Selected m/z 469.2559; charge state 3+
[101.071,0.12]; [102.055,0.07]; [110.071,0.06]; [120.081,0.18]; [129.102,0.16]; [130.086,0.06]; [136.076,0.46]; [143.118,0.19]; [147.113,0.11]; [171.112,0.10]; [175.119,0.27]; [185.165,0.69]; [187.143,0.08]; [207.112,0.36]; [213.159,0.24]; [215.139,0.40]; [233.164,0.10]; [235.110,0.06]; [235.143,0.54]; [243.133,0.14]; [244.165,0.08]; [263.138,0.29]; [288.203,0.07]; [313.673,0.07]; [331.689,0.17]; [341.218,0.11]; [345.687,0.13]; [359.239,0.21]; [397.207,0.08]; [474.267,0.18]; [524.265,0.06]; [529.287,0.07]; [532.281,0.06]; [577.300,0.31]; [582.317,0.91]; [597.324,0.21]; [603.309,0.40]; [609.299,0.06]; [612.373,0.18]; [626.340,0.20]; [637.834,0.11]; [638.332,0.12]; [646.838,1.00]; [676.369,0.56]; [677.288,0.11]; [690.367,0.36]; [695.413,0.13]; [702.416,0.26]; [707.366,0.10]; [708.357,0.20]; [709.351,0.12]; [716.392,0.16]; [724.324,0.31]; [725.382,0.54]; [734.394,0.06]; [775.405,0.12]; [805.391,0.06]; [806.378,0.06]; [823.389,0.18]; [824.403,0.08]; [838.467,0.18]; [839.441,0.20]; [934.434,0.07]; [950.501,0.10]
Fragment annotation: 175.12 is y1 +R | 288.20 is y2 +I | 359.24 is y3 +A | 474.27 is y4 +D | 603.31 is y5 +E | 716.39 is y6 +I | 950.50 is y8 +PH | 582.32 is y10^2+ +GR | 646.84 is y11^2+ +E | 243.13 is b2 +LE | 690.37 is b6 | 345.69 is b6^2+ | 524.27 is b9^2+ +IED | 637.83 is y11-18^2+ | 215.14 is a2 | 102.06 is imm E | 110.07 is imm H | 638.33 is y11-18^2+ 13C
Likeliest peptide: LEGRPHIEDAIR
Match confidence: 0.99
Mass error: -1.1 ppm
Share of listed intensity explained: 35%
Observed mass: 1404.746 Da
Termini: one end was not made by the enzyme

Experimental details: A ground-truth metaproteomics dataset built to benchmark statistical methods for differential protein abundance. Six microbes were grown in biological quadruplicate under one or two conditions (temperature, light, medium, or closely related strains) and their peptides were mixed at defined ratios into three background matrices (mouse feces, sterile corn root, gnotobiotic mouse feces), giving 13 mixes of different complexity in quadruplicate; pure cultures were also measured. Cleaved with trypsin. The measurements used Orbitrap Exploris 480 as the mass spectrometer and HCD for fragmentation.